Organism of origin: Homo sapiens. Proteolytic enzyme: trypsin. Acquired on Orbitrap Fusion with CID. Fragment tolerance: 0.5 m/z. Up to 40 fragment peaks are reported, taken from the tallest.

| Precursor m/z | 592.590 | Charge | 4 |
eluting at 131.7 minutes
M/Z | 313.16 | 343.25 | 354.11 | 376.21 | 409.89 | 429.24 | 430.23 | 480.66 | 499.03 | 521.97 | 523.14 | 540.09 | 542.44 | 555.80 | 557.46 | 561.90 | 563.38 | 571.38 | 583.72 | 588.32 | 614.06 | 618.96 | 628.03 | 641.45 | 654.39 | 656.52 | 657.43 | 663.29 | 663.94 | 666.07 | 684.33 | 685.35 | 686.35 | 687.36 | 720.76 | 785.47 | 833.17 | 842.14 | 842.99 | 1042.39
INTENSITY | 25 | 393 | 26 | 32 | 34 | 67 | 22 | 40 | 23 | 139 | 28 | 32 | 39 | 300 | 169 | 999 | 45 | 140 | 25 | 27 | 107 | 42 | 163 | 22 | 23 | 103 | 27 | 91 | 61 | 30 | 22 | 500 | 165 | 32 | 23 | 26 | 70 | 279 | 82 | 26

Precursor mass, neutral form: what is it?
Take the m/z, subtract 1.00728, multiply what remains by 4, and you get 2366.331 Da.

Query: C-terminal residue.
K, lysine.

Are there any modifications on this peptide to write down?
Yep: a TMT 6/10/11-plex tag on K13 and a TMT 6/10/11-plex tag on K17.

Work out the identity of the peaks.
y1 at 376.21; y3 at 588.32; y4 at 685.35; y4 2+ at 343.25; y6 2+ at 557.46; y7 2+ at 614.06; b4 at 429.24; b9 at 1042.39; b11 2+ at 628.03; b13 2+ at 842.14; b3-H2O at 354.11; b11-H2O 2+ at 618.96; b9 2+ or y5 2+ at 521.97; b10 2+ or y3-NH3 at 571.38; b12 2+ or y8 2+ at 663.29; b4 M+1 at 430.23; y4 M+1 at 686.35

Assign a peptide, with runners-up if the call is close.
1. EIEGEEIEIVLAK[TMT6plex]PPDK[TMT6plex] (0.99)